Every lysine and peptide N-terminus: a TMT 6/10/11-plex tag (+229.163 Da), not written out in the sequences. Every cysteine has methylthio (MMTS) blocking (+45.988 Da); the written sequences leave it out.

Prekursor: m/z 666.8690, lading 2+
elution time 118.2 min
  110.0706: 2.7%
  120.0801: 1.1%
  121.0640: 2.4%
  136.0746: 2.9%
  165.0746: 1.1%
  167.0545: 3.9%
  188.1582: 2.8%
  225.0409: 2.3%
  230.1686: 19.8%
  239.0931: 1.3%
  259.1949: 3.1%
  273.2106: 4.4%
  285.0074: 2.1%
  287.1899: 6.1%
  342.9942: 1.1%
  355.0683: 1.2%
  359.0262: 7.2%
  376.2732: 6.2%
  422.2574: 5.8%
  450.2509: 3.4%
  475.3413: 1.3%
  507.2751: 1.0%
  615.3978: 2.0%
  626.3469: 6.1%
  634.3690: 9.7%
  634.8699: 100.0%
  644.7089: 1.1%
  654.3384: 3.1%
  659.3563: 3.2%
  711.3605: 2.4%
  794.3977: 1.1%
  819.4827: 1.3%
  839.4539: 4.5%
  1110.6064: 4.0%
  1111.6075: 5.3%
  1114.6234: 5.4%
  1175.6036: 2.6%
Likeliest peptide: GYGFGM[Oxidation]VK [99%]
Mods: oxidation on M6; Monoisotopic mass: 1331.7313 Da; Intensity explained: 71%; Bond coverage: 7 of 7; Measured neutral mass: 1331.723 Da
Annotation: imm. F at 120.08, imm. Y at 136.07, cleaved tag at 230.17, a1 at 259.19, b1 at 287.19, y1 at 376.27, a2 at 422.26, b2 at 450.25, y2 at 475.34, b3 at 507.28, y4-CH4SO at 615.40, a4 at 626.35, prec-CH4SO++ at 634.87, b4 at 654.34, b5 at 711.36, b6-CH4SO at 794.40, y6-CH4SO at 819.48

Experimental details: Organisms in this study: Mus musculus and Rattus norvegicus. Proteolysis: trypsin. The instrument was Q Exactive HF.